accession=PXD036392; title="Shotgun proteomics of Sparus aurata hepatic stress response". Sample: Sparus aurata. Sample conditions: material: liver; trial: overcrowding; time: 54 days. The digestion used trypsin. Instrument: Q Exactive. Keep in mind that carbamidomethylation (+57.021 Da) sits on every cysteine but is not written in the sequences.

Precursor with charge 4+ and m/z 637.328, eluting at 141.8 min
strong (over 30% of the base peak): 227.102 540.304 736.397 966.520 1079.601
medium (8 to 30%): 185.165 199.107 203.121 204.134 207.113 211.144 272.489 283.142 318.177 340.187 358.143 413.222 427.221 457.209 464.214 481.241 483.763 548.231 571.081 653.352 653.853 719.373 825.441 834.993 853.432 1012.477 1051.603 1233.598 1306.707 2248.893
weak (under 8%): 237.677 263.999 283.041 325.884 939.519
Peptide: THLRDMVILPEMVGSMVGVYNGK
Est. probability: 90%
Competing matches: none close
Modified residues: none; Chemical formula: C111H184N30O32S3; Theoretical neutral mass: 2545.2855 Da; Explained intensity: 77%; Bond coverage: 8 of 22; Source protein: 40S ribosomal protein S15 (RPS15, A0A671UJX3); Protein's organism: Sparus aurata; Measured neutral mass: 2545.283 Da; Order not shown by the fragments: T1-V7, P10-E11, M12-M16, V17-V19, G22-K23
Identified fragments:
* 199.107 = int(PE-CO)
* 204.134 = y_2
* 211.144 = int(LP)
* 227.102 = int(PE)
* 318.177 = y_3
* 340.187 = int(LPE)
* 358.143 = int(PEM)
* 427.221 = b_7^2
* 457.209 = int(PEMV)
* 464.214 = y_4-NH3
* 481.241 = y_4
* 483.763 = b_8^2
* 540.304 = b_9^2
* 653.352 = b_11^2
* 653.853 = b_11^2 13C
* 719.373 = y_7-NH3
* 736.397 = y_7
* 825.441 = a_7
* 853.432 = b_7
* 966.520 = b_8
* 1051.603 = a_9
* 1079.601 = b_9